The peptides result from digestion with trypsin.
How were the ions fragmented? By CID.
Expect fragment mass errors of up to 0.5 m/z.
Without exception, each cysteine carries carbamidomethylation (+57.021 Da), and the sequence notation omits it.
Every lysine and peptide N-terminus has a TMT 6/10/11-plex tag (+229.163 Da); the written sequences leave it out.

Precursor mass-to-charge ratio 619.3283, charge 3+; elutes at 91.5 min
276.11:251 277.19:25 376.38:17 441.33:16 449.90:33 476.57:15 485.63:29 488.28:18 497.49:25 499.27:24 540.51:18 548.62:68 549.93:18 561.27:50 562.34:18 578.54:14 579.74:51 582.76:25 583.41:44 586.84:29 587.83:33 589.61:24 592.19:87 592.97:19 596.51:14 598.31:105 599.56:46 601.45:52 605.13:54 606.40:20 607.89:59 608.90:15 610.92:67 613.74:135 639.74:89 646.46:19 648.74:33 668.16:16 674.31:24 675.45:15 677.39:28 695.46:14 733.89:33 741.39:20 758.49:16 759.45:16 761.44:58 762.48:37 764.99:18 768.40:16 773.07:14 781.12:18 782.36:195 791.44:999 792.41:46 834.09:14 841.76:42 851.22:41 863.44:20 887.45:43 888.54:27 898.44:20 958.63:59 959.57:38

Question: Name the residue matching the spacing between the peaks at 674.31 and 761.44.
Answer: The difference is 87.13, which corresponds to serine (S), residue mass 87.03.

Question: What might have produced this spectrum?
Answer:
  EQTGLEAHSLGLDTR (99%)

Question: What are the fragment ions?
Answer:
276.11 y2
561.27 y5
674.31 y6
761.44 y7
898.44 y8
449.90 y8²⁺
887.45 b6
958.63 b7
592.19 b9²⁺
598.31 y11-NH3²⁺
741.39 b5-NH3
639.74 b10-H2O²⁺ or b10-NH3²⁺
782.36 b13-NH3²⁺ or b13-H2O²⁺
613.74 prec-H2O³⁺
562.34 y5 13C
762.48 y7 13C
888.54 b6 13C
959.57 b7 13C

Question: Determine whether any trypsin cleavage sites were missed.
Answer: None.

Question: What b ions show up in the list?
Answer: b6, b7 and b9.

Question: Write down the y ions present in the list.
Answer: y2, y5, y6, y7 and y8.

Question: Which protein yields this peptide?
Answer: Lanosterol synthase (Lss, Q8BLN5), residues 48 to 62.